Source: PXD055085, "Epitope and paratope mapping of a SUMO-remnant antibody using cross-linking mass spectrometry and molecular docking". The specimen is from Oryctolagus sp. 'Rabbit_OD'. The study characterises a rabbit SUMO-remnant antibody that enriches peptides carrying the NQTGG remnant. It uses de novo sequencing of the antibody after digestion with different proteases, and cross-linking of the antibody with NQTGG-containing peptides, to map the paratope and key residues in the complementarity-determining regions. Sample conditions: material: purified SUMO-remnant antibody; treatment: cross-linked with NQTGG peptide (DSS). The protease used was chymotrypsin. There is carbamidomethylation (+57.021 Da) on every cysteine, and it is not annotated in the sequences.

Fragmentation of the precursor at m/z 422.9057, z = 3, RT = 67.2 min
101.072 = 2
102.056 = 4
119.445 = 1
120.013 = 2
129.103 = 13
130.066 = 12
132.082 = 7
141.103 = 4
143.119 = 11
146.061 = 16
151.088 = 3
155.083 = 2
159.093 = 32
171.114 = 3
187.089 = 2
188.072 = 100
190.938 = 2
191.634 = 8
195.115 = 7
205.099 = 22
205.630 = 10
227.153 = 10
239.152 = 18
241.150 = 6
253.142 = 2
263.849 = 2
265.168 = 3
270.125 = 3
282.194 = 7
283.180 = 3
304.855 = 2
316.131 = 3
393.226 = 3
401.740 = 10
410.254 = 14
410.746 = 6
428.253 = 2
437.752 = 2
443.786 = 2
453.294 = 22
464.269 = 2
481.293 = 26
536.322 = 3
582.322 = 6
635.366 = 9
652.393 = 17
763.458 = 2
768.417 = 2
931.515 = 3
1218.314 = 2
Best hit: (+26)-VRQAPGKGLEW
Probability: 90%
Lower-ranked matches: none
PTMs: an acetaldehyde adduct on the N-terminus
Precursor mass error: +5.7 ppm
Explained intensity: 42%
Order not shown by the fragments: V1-R2, P5-G6, L9-E10
Labelled peaks:
y1: 205.10
b2: 282.19
b3: 410.25
b3++: 205.63
b4: 481.29
b4++: 241.15
b6: 635.37
b7: 763.46
b8++: 410.75
y1-H2O: 187.09
y2-H2O: 316.13
y7-H2O: 768.42
b2-NH3: 265.17
b3-NH3: 393.23
b4-NH3: 464.27
b8-H2O++: 401.74
a4: 453.29
internal PGK: 283.18
internal KGLE: 428.25
Q immonium: 101.07
E immonium: 102.06
W immonium: 159.09